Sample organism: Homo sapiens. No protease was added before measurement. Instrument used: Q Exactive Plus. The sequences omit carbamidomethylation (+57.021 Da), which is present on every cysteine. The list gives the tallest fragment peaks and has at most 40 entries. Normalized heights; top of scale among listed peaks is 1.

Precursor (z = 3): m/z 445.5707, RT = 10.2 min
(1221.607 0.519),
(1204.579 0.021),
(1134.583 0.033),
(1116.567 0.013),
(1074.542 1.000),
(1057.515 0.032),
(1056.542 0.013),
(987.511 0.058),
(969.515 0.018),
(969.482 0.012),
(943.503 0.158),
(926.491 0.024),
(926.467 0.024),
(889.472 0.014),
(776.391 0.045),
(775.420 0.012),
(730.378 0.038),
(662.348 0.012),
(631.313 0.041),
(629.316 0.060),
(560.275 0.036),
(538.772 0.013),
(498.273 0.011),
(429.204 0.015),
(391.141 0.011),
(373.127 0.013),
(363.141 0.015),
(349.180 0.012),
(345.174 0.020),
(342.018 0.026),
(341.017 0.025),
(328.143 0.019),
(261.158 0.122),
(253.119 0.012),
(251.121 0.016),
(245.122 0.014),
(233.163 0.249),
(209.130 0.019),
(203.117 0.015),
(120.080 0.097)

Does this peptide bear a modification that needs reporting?
None to report.

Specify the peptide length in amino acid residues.
12 residues long.

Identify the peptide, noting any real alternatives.
LFMGRVANPSRS - 99%

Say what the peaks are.
1074.542 -> y10, 1221.607 -> y11, 233.163 -> a2, 943.503 -> y9, 261.158 -> b2, 120.080 -> imm(F), 631.313 -> y6, 730.378 -> y7, 560.275 -> y5, 1057.515 -> y10-NH3, 926.467 -> y9-NH3, 1204.579 -> y11-NH3, 429.204 -> y4-NH3, 245.122 -> y2-NH3, 889.472 -> b8, 349.180 -> y3, 775.420 -> b7, 969.482 -> b9-NH3

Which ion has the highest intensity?
You are looking at y10 at m/z 1074.542, which corresponds to the last 10 residues (MGRVANPSRS), charge 1+.

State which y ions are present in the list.
y3, y5, y6, y7, y9, y10 and y11.

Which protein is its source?
Heparin cofactor 2 (SERPIND1, P05546), residues 488 to 499.

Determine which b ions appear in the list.
b2, b7 and b8.